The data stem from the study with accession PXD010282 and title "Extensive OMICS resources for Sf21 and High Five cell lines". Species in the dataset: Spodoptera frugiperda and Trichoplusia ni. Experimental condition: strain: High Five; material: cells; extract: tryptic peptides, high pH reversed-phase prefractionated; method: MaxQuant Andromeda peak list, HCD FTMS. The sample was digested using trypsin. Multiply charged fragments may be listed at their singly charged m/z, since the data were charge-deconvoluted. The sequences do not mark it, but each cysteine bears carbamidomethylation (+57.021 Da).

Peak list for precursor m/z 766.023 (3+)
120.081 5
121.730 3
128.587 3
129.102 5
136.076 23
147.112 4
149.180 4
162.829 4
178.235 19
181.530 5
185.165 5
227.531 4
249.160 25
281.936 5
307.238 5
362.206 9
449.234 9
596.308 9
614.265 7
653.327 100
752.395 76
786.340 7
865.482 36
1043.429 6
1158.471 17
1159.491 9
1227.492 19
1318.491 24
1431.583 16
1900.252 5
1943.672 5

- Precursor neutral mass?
  The expression (m/z − 1.00728) × 3 evaluates to 2295.047 Da.

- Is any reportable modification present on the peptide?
  Nope.

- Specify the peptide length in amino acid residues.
  A total of 19 residues.

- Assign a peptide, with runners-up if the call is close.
  YINEHEQEDCLLVGFSSQK
Confidence in the match: almost certain
Not ruled out: none close

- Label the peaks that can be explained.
  y1 (147.112), y3 (362.206), y4 (449.234), y5 (596.308), y6 (653.327), y7 (752.395), y8 (865.482), b6 (786.340), b8 (1043.429), b9 (1158.471), b10 (1318.491), b11 (1431.583), y1-H2O (129.102), a2 (249.160), immonium F (120.081), immonium Y (136.076)